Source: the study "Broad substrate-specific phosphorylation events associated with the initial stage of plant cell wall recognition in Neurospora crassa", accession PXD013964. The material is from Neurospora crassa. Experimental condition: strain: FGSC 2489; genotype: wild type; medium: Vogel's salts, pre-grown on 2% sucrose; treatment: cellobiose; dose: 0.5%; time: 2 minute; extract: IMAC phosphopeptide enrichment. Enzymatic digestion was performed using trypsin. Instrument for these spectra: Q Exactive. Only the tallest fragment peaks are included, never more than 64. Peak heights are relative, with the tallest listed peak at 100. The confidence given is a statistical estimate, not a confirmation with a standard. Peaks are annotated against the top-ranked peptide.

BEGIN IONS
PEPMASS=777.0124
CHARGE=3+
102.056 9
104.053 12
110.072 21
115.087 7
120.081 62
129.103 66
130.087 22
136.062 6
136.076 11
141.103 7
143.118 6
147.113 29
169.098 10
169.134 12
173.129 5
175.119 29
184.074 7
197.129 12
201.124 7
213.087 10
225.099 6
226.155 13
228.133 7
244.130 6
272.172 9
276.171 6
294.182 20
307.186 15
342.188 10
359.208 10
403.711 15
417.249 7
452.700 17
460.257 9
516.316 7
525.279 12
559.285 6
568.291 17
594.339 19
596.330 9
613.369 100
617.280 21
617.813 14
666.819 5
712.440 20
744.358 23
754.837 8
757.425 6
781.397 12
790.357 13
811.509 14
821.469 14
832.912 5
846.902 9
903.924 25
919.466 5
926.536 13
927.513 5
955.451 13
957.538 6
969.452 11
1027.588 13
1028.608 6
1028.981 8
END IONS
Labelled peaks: 102.056 -> imm(E); 104.053 -> imm(M); 120.081 -> imm(F); 129.103 -> y(1)-H2O; 130.087 -> y(1)-NH3; 147.113 -> y(1); 228.133 -> int GLG; 276.171 -> y(2)-H2O; 294.182 -> y(2); 342.188 -> b(4); 744.358 -> p-H3PO4+++; 754.837 -> b(15)-H3PO4++; 781.397 -> b(9); 790.357 -> b(16)-H3PO4++; 846.902 -> b(17)-H3PO4++; 903.924 -> b(18)-H3PO4++; 969.452 -> b(19)-H3PO4++
Suggested sequence: AGGRPGLGDEDREES(ph)ALNMFK - 90%
Molecular formula: C93H150N29O37PS | Theoretical neutral mass: 2328.0206 Da | Precursor error: -2.2 ppm | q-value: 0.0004 | Taxon: Neurospora crassa | Neutral mass: 2328.015 Da